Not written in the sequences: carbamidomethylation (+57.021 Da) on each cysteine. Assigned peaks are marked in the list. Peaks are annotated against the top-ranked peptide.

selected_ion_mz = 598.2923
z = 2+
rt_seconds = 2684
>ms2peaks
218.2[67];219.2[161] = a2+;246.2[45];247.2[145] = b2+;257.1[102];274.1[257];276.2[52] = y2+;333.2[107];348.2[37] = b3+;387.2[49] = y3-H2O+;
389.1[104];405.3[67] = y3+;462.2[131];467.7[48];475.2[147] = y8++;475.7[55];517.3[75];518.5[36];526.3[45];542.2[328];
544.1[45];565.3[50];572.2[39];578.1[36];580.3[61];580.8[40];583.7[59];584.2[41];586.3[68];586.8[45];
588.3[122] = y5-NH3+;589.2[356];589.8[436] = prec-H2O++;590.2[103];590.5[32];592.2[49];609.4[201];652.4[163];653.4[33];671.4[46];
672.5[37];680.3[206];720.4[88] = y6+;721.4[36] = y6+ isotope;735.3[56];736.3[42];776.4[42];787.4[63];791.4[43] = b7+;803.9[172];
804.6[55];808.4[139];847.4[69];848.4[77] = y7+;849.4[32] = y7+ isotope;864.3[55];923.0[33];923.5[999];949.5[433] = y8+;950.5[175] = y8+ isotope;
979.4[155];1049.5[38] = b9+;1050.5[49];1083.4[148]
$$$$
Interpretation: FVTQDSIEEK (prob. 0.99)
Modifications: none
Chemical formula: C52H82N12O20
Calculated monoisotopic mass: 1194.5768 Da
Backbone bonds with an ion: 6 of 9
Source protein: Chromatin-remodeling complex ATPase (AB1Y20_006563, A0AB34IYG2)
Protein positions: 697-706
Precursor neutral mass: 1194.570 Da

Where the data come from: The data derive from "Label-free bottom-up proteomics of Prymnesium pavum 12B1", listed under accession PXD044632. The analysed material came from Prymnesium parvum. Recorded for this sample: strain: 12B1; material: lyophilized cell pellet; extract: tryptic peptides (urea/SDS lysate). The enzyme used for digestion was trypsin. Tandem mass spectra were obtained on Orbitrap Fusion by means of CID fragmentation. Fragment m/z values are accurate only to about 0.5.